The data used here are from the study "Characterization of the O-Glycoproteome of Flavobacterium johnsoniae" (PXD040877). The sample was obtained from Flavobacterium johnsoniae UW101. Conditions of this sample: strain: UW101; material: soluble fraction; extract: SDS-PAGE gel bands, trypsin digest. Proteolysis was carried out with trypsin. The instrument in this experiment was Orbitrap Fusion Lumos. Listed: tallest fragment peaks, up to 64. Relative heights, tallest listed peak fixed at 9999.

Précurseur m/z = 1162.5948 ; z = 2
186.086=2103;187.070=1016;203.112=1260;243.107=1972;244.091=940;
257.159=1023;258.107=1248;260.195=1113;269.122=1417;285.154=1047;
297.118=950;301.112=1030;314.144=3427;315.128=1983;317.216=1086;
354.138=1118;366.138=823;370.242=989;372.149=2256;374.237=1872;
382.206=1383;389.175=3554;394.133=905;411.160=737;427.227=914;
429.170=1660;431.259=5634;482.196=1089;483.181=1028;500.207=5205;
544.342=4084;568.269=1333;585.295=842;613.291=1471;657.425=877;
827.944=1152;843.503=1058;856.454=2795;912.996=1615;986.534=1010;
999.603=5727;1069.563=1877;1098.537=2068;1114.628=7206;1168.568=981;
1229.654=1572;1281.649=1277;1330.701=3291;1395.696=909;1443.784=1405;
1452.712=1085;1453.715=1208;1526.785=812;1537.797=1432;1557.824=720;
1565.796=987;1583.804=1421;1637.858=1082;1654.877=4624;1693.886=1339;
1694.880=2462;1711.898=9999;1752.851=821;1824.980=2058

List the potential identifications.
ADAGGQIGPNLTDDRWILGGGIK - 99%

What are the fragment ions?
internal GQ at 186.09; b2 at 187.07; internal GGQ at 243.11; internal DAG at 244.09; b3 at 258.11; y2 at 260.20; internal GPN at 269.12; internal LGGG at 285.15; b4-H2O at 297.12; internal DAGG at 301.11; internal AGGQ at 314.14; b4 at 315.13; y3 at 317.22; b5-H2O at 354.14; b5 at 372.15; y4 at 374.24; internal IGPN at 382.21; y5 at 431.26; b6-H2O at 482.20; b6-NH3 at 483.18; b6 at 500.21; y6 at 544.34; a7 at 585.30; b7 at 613.29; y7 at 657.43; y15++ at 827.94; y8 at 843.50; y16++ at 856.45; y17++ at 913.00; y9 at 999.60; y21++ at 1069.56; y10 at 1114.63; y11 at 1229.65; y12 at 1330.70; y13 at 1443.78; y14 at 1557.82; y15-NH3 at 1637.86; y15 at 1654.88; y16-H2O at 1693.89; y16-NH3 at 1694.88; y16 at 1711.90; y17 at 1824.98

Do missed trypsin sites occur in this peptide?
After R15; 1 in total.

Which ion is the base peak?
Ion y16 is the peak at m/z 1711.898: the last 16 residues (GPNLTDDRWILGGGIK), charge 1+.